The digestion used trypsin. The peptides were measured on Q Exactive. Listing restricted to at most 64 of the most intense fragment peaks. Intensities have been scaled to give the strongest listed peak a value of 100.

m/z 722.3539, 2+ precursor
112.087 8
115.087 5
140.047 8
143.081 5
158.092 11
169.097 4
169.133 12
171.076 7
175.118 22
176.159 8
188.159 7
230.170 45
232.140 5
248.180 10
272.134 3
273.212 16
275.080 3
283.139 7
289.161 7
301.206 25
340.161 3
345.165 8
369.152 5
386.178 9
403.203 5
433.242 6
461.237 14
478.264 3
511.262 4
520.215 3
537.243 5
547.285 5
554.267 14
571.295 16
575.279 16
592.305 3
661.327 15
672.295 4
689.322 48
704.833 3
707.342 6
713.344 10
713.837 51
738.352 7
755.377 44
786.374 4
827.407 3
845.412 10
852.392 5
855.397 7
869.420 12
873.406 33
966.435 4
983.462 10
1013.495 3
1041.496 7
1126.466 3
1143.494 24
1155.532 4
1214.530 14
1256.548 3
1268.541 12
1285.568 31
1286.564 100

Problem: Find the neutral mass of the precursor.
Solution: The neutral mass is 1442.693 Da, from (m/z − 1.00728) × 2.

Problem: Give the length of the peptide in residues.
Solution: Residues: 12.

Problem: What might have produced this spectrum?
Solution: (+229.16)-AC(+57.02)NNPSPANGGR
Confidence in the match: very high

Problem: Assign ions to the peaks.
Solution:
y1 +R	175.118
y2 +G	232.140
y3 +G	289.161
y4 +N	403.203
y6 +PA	571.295
y8 +PS	755.377
y9 +N	869.420
y10 +N	983.462
y11 +C(+57.02)	1143.494
b1 +(+229.16)-A	301.206
b2 +C(+57.02)	461.237
b3 +N	575.279
b4 +N	689.322
b5 +P	786.374
b6 +S	873.406
b8 +PA	1041.496
b9 +N	1155.532
y1-17	158.092
y3-17	272.134
y4-17	386.178
y6-17	554.267
y8-17	738.352
y9-17	852.392
y10-17	966.435
y11-17	1126.466
b4-17	672.295
b6-18	855.397
a1	273.212
a2	433.242
a3	547.285
a4	661.327
a6	845.412
a8	1013.495
prec-18^2	713.344
prec-17^2	713.837
internal PA	169.097
internal C(+57.02)N	275.080
internal PAN	283.139
internal PANG	340.161
immonium R-17	112.087
tag ion	230.170

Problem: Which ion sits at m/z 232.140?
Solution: m/z 232.140 is y2: the last 2 residues (GR), charge 1+.

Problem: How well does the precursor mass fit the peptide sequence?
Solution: Theoretical m/z 722.3517; mass error +3.1 ppm.